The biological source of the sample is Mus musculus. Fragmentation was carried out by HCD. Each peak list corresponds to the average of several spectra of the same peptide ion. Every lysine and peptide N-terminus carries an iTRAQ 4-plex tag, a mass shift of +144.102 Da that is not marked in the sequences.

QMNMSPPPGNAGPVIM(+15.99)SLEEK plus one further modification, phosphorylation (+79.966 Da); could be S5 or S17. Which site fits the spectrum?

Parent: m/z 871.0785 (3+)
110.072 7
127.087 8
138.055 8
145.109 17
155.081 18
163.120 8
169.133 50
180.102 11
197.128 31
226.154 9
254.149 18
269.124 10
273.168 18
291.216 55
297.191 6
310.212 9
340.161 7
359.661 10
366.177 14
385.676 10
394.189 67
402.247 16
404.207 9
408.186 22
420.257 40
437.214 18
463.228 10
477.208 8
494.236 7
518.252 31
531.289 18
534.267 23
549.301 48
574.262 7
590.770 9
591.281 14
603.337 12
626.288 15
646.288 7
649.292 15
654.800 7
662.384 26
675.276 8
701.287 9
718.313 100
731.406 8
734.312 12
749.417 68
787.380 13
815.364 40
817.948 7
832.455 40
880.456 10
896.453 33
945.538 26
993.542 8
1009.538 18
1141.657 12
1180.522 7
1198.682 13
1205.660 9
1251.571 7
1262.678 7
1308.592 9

site: S5 | peptide: QMNMS(+79.97)PPPGNAGPVIM(+15.99)SLEEK. Judged by y5 at 749.417, y6 at 896.453 and y7 at 1009.538, the fit is to S5 and not to S17.

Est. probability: 0.99
Ions assigned:
y1 +K 291.216
y2 +E 420.257
y3 +E 549.301
y4 +L 662.384
y5 +S 749.417
y6 +M(+15.99) 896.453
y7 +I 1009.538
y9 +PV 1205.660
y9²⁺ 603.337
y10 +G 1262.678
b1 +Q 273.168
b2 +M 404.207
b3 +N 518.252
b4 +M 649.292
y2-H2O 402.247
y3-H2O 531.289
y5-H2O 731.406
y6-CH4SO 832.455
y7-CH4SO 945.538
y9-CH4SO 1141.657
y10-CH4SO 1198.682
b5-H3PO4 718.313
b6-H3PO4 815.364
b11-H3PO4 1251.571
b12-H3PO4 1308.592
int(PG-CO) 127.087
int(PG) 155.081
int(PV-CO) 169.133
int(PV) 197.128
int(GPV) 254.149
int(PGN) 269.124
int(PVI) 310.212
int(PGNA) 340.161
int(PPGN) 366.177
int(PPGNA) 437.214
int(PPPGN) 463.228
int(M(+15.99)SLE) 477.208
int(PPGNAG) 494.236
int(PPPGNA) 534.267
whole tag 145.109